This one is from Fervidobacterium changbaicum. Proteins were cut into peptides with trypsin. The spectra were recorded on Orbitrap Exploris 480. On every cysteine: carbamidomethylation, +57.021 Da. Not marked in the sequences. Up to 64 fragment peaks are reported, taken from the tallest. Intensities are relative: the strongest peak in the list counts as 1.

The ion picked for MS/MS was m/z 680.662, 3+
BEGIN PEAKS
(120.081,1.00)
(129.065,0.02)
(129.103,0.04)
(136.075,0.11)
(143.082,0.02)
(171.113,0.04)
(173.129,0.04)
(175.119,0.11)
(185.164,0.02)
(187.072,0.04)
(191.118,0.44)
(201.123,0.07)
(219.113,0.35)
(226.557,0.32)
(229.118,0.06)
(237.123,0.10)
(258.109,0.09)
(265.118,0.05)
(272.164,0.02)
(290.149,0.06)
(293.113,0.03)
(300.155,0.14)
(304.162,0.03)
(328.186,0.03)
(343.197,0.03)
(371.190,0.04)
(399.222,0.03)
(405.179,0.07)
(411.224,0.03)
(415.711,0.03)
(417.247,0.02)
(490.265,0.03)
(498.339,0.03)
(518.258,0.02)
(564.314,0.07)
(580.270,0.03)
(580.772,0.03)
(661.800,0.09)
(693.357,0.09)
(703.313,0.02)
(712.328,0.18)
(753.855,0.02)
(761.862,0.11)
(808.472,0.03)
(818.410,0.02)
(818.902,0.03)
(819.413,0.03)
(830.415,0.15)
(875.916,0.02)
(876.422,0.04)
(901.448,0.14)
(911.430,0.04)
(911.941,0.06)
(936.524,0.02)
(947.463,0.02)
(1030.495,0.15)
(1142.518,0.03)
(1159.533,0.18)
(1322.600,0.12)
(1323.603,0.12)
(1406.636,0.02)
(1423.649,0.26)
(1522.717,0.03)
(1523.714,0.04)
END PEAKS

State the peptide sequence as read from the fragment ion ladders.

Precursor m/z 680.662, charge 3+, neutral mass 2038.964 Da.

We read the y series from the C-terminus, starting from water plus a proton (19.018):
y1 175.119: +156.101 = R
y2 304.162: +129.043 = E
y3 417.247: +113.085 = L/I
y4 564.314: +147.067 = F
y5 693.357: +129.043 = E
y6 830.415: +137.058 = H
y7 901.448: +71.033 = A
y8 1030.495: +129.047 = E
y9 1159.533: +129.038 = E
y10 1322.600: +163.067 = Y
y11 1423.649: +101.049 = T
y12 1522.717: +99.068 = V
From the last y ion up to MH+: 517.25 = an open gap

b ions, from the N-terminus, starting at a proton (1.007):
b2 219.113: +218.106 = possibly A + F (order not shown)
b3 290.149: +71.036 = A
b4 405.179: +115.030 = D
b5 518.258: +113.079 = L/I

So far the sequence reads [218.106]ADLVTYEEAHEFLER, with masses in place of the unread parts. Each L may be isoleucine.

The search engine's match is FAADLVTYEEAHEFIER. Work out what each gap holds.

- FA: calculated 218.106, observed 218.106
Total: 2038.964 Da calculated, 2038.964 Da from the precursor.

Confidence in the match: near certain
Peak annotations: 120.081 imm F; 136.075 imm Y; 143.082 internal-AA; 173.129 internal-VT-CO; 175.119 y1; 187.072 internal-AD; 191.118 a2; 201.123 internal-VT; 219.113 b2; 229.118 internal-DL; 237.123 internal-TY-CO; 258.109 internal-AAD; 265.118 internal-TY; 290.149 b3; 293.113 internal-YE; 300.155 internal-ADL; 304.162 y2; 328.186 internal-DLV; 371.190 internal-AADL; 399.222 internal-ADLV; 405.179 b4; 415.711 y6++; 417.247 y3; 490.265 a5; 518.258 b5; 564.314 y4; 580.270 y9++; 580.772 y9++ 13C; 661.800 y10++; 693.357 y5; 703.313 y11-H2O++; 712.328 y11++; 761.862 y12++; 818.410 y13++; 830.415 y6; 875.916 y14++; 901.448 y7; 911.430 y15++; 1030.495 y8; 1142.518 y9-NH3; 1159.533 y9; 1322.600 y10; 1323.603 y10 13C; 1406.636 y11-NH3; 1423.649 y11; 1522.717 y12; 1523.714 y12 13C